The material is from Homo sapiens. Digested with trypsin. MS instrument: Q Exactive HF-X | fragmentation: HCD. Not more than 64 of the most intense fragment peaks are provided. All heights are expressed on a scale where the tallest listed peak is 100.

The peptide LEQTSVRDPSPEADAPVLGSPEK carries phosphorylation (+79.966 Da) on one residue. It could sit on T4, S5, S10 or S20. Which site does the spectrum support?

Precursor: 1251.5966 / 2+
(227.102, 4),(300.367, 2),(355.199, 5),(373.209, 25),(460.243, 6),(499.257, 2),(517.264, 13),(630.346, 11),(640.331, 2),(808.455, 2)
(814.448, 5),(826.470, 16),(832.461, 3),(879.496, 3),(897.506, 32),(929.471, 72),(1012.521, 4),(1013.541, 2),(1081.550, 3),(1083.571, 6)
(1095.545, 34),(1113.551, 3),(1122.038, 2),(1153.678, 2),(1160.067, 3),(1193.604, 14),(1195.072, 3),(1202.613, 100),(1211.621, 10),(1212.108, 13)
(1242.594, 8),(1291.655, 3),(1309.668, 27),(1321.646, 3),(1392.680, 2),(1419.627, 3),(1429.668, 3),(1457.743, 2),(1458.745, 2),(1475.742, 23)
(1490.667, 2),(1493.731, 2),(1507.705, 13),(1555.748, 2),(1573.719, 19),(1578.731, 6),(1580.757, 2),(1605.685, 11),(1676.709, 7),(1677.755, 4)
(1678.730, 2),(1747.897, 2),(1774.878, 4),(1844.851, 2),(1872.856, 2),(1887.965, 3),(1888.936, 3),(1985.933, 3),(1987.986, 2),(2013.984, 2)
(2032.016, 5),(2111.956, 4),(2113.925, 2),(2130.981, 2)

LEQTSVRDPS[Phospho]PEADAPVLGSPEK, with S10 as the site. Ion(s) b7 at 814.448, b8 at 929.471 and y15 at 1573.719: match for S10, no match for S5. Evidence: b7 at 814.448, b8 at 929.471 and y15 at 1573.719. Fits S10. Does not fit T4. Ion evidence (y8 at 826.470, y9 at 897.506 and y13 at 1309.668) fits S10, not S20.

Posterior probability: 99%
Marked peaks: 227.10 internal PE, 355.20 y3-H2O, 373.21 y3, 460.24 y4, 499.26 y5-H2O, 517.26 y5, 630.35 y6, 640.33 b6-H2O, 808.46 y8-H2O, 814.45 b7, 826.47 y8, 879.50 y9-H2O, 897.51 y9, 929.47 b8, 1012.52 y10, 1081.55 y21-H3PO4²⁺, 1083.57 y11, 1095.55 b10-H3PO4, 1202.61 precursor-H3PO4²⁺, 1242.59 precursor-H2O²⁺, 1291.66 y13-H2O, 1309.67 y13, 1321.65 b12-H3PO4, 1392.68 b13-H3PO4, 1419.63 b12, 1475.74 y15-H3PO4, 1490.67 b13, 1507.71 b14-H3PO4, 1573.72 y15, 1578.73 b15-H3PO4, 1605.69 b14, 1676.71 b15, 1774.88 b17-H3PO4, 1844.85 y17, 1872.86 b17, 1887.97 b18-H3PO4, 1985.93 b18, 2032.02 b20-H3PO4, 2111.96 b20-H2O